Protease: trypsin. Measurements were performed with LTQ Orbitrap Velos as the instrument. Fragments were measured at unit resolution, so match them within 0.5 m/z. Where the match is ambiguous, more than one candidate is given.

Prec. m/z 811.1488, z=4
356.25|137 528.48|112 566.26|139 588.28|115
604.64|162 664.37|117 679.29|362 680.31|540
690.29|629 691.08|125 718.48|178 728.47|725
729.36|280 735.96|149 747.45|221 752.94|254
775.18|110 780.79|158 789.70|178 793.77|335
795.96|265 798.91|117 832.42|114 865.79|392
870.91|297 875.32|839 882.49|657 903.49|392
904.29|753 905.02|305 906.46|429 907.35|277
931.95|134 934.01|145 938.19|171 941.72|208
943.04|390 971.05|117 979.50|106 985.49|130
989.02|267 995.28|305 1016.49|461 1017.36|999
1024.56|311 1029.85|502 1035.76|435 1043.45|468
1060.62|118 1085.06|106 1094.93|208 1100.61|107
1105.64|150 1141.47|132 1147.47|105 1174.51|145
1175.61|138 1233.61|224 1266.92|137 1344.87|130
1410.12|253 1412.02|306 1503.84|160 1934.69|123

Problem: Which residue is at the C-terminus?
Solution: R, arginine.

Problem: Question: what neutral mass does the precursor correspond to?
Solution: Using (m/z − 1.00728) × 4, the mass is 3240.566 Da.

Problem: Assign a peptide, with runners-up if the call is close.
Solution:
- HGGPADEERHVGDLGNVAAGKDGVANVSIEDR	near certain

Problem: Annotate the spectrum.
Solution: b18+++ = 604.64 | b7 = 664.37 | b13++ = 679.29 | y13++ = 680.31 | b21+++ = 690.29 | y6 = 718.48 | b22+++ = 728.47 | b14++ = 735.96 | b23+++ = 747.45 | y7 = 832.42 | b17++ = 870.91 | b27+++ = 875.32 | y8 = 903.49 | b28+++ = 904.29 | b18++ = 906.46 | y19++ = 943.04 | y9-NH3 = 985.49 | y30+++ = 1016.49 | y31+++ = 1035.76 | y23++ = 1147.47 | y11 = 1174.51 | y27++ or b29++ = 1412.02

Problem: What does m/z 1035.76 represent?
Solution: The peak at m/z 1035.76 belongs to y31+++, i.e. the last 31 residues (GGPADEERHVGDLGNVAAGKDGVANVSIEDR), charge 3+.